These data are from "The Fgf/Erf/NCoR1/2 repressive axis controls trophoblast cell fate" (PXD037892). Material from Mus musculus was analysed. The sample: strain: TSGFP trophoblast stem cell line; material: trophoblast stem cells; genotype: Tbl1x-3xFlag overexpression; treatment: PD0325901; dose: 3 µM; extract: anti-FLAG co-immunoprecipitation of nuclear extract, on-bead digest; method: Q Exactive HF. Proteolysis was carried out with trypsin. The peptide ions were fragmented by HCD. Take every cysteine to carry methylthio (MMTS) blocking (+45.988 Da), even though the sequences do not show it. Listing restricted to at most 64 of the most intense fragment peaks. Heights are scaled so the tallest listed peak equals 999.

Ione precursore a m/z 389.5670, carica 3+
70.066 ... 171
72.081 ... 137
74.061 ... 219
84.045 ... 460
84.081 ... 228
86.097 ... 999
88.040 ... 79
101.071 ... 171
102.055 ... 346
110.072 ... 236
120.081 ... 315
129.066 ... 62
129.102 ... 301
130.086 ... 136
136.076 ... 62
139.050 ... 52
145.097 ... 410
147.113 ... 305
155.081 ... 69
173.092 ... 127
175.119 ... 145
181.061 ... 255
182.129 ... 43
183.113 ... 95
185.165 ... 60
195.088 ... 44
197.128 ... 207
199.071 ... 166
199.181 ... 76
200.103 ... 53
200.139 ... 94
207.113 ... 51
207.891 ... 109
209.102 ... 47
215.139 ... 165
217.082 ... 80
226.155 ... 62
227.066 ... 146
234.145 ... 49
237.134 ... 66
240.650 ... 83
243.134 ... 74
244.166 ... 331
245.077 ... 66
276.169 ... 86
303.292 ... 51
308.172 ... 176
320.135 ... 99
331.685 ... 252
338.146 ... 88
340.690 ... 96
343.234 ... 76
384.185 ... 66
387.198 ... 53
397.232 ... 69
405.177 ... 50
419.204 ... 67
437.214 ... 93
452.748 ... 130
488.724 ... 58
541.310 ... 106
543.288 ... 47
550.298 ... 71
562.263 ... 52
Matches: {"TAQVLIGHISK": 0.90}
Molecular formula: C52H91N15O15 | Theoretical neutral mass: 1165.6819 Da | Precursor error: -2.3 ppm | Intensity explained: 45% | Bonds covered: 4 of 10 | Source protein: General transcription factor 3C polypeptide 4 (Gtf3c4, Q8BMQ2) | Protein positions: 721-731 | Species: Mus musculus | Observed mass: 1165.679 Da
Matched peaks: 147.113 y1, 74.061 y1++, 234.145 y2, 541.310 y5, 173.092 b2, 129.102 y1-H2O, 130.086 y1-NH3, 155.081 b2-H2O, 145.097 a2, 308.172 internal IGH, 72.081 Imm-V, 84.045 Imm-Q-NH3, 84.081 Imm-K-NH3, 86.097 Imm-L/I, 101.071 Imm-Q, 110.072 Imm-H